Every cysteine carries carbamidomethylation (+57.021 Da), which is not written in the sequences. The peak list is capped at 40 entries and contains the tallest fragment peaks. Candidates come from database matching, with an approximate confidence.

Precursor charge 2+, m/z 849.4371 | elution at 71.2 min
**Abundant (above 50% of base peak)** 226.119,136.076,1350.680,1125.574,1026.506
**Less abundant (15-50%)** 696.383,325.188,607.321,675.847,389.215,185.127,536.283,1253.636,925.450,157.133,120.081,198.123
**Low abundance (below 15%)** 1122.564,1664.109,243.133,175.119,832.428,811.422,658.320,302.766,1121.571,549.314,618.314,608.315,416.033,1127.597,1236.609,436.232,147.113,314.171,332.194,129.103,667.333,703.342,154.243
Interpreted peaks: 120.081 is Imm-F, 136.076 is Imm-Y, 157.133 is a2, 175.119 is y1, 185.127 is b2, 198.123 is internal PQ-CO, 226.119 is internal PQ, 325.188 is internal PQV, 436.232 is y3, 549.314 is y4, 618.314 is y10-H2O^2, 667.333 is y11-NH3^2, 675.847 is y11^2, 696.383 is y5, 811.422 is y6, 925.450 is y7, 1026.506 is y8, 1125.574 is y9, 1236.609 is y10-NH3, 1253.636 is y10, 1350.680 is y11
Top candidate: ALYPQVTNDFLNFR
How sure: firm, 99%
Modifications: none
Formula: C79H116N20O22
Monoisotopic mass: 1696.8573 Da
Error: +1.4 ppm
Intensity explained: 76%
Bond coverage: 11 of 13
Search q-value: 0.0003
Observed mass: 1696.860 Da
Peptide ends: one end was not made by the enzyme
Order not shown by the fragments: A1-L2, N12-F13

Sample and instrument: Species: Drosophila melanogaster. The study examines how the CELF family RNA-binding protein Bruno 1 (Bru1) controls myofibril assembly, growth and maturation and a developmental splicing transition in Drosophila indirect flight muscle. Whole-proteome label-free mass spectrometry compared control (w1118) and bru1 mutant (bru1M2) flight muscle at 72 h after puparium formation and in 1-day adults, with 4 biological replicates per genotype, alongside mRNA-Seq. Experimental condition: material: flight muscle. Protease used: trypsin. Acquired on Q Exactive HF with HCD.